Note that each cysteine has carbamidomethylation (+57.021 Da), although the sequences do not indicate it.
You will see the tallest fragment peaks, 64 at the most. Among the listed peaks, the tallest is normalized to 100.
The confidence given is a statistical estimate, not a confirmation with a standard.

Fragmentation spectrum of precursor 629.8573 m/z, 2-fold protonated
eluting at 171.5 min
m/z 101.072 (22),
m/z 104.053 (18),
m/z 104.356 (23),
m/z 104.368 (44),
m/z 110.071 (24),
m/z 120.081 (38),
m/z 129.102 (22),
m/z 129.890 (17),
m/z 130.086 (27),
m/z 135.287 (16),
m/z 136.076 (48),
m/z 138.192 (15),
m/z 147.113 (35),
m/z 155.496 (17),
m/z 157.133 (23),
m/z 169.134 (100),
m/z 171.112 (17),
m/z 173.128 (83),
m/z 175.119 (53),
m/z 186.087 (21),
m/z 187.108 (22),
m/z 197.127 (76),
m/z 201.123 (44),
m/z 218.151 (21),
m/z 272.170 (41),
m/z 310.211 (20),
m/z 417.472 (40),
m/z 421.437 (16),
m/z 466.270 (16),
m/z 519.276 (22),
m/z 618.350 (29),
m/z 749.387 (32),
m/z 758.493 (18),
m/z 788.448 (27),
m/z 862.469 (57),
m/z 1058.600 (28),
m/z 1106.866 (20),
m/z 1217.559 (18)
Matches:
- SLPVLMVTAEAK, probability 0.99
Molecular formula: C56H99N13O17S | Theoretical neutral mass: 1257.7003 Da | Precursor mass error: -0.2 ppm | Intensity explained: 36% | Bond coverage: 7 of 11 | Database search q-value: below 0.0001 | Protein: Chemotaxis protein CheY (cheY, A0ABR4RED9) | Residues: 80-91 | Protein's organism: Bordetella bronchiseptica | Precursor neutral mass: 1257.700 Da | Order not fixed by the main ion series: S1-L2, P3-V4, T8-E10
Peak identities:
  104.053 Imm-M
  129.102 y1-18
  130.086 y1-17
  147.113 y1
  173.128 a2
  201.123 b2
  218.151 y2
  310.211 internal LPV
  519.276 y5
  618.350 y6
  749.387 y7
  862.469 y8
  1058.600 y10

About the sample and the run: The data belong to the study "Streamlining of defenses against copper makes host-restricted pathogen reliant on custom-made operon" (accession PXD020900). Source organism: Bordetella bronchiseptica. Sample details: material: cells; medium: Stainer-Scholte medium. The protein sample was treated with trypsin for digestion. The spectra were recorded on Q Exactive.